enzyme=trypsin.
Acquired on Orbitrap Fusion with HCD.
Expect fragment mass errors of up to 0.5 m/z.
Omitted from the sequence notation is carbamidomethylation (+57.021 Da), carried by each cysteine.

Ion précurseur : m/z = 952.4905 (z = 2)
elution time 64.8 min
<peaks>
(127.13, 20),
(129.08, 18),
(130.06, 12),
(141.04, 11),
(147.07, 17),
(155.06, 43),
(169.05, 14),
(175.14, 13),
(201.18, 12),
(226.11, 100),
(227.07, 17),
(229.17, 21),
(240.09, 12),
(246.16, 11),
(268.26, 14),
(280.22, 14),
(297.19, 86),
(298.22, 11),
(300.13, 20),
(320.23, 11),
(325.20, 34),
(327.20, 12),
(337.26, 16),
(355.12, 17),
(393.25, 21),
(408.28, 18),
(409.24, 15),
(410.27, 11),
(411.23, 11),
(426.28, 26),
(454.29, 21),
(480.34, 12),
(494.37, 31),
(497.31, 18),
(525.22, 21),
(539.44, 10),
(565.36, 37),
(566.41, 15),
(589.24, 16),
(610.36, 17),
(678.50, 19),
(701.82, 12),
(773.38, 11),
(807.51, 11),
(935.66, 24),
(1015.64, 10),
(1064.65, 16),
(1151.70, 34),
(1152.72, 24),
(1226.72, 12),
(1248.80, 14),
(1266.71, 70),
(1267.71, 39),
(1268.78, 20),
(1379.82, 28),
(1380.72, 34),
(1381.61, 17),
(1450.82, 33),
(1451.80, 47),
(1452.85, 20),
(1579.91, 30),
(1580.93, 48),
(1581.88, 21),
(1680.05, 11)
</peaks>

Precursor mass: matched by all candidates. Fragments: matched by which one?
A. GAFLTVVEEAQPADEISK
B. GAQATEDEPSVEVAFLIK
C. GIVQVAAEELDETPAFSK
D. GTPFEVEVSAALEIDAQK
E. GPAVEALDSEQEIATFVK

Selected: E, GPAVEALDSEQEIATFVK. Matched b and y ions: 3 for A, 2 for B, 3 for C, 1 for D and 20 for E.

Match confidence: secure, 99%
Labelled peaks: a2 = 127.13, y1-H2O = 129.08, y1 = 147.07, b2 = 155.06, b3 = 226.11, y2-NH3 = 229.17, y2 = 246.16, a4 = 297.19, b4 = 325.20, y3 = 393.25, a5 = 426.28, b5 = 454.29, y4 = 494.37, a6 = 497.31, b6 = 525.22, y5 = 565.36, y5 isotope = 566.41, a7 = 610.36, y6 = 678.50, y7 = 807.51, y8 = 935.66, y9 = 1064.65, y10 = 1151.70, y10 isotope = 1152.72, b12 = 1226.72, y11 = 1266.71, y11 isotope = 1267.71, y12 = 1379.82, y13 = 1450.82, y14 = 1579.91